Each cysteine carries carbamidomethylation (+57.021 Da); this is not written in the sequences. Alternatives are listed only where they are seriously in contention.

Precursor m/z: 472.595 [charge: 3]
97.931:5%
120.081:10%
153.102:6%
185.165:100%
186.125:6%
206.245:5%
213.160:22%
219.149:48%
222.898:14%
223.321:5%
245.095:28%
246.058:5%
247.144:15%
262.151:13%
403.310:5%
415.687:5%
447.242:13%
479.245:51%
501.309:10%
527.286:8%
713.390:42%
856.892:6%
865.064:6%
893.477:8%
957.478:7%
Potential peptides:
  IVFVPM[+15.9949]PDKPTR 90%
Molecular formula: C65H106N16O17S
Cleavages seen: 4 of 11
From protein: AAA family ATPase, CDC48 subfamily protein (cdc48-6, A0A060HU21)
Position in protein: 613-624
Organism: Nitrososphaera viennensis
Precursor neutral mass: 1414.763 Da
Residues the ladder does not order: I1-V2, F3-V4, P5-M6, P7-D8, K9-R12
Marked peaks:
185.165	a_2+
479.245	y_8++
219.149	int(VF-CO)
713.390	y_6+
245.095	int(PM[+15.9949])
213.160	b_2+
247.144	int(VF)
447.242	y_8-CH4SO++
120.081	imm(F)
501.309	y_4+
893.477	y_8-CH4SO+
957.478	y_8+

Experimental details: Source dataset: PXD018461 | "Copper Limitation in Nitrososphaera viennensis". Origin (species): Nitrososphaera viennensis EN76. The proteins were cleaved with trypsin. Spectra were acquired on Q Exactive Plus. Where isotope peaks gave a fragment's charge, it was converted to its singly charged m/z.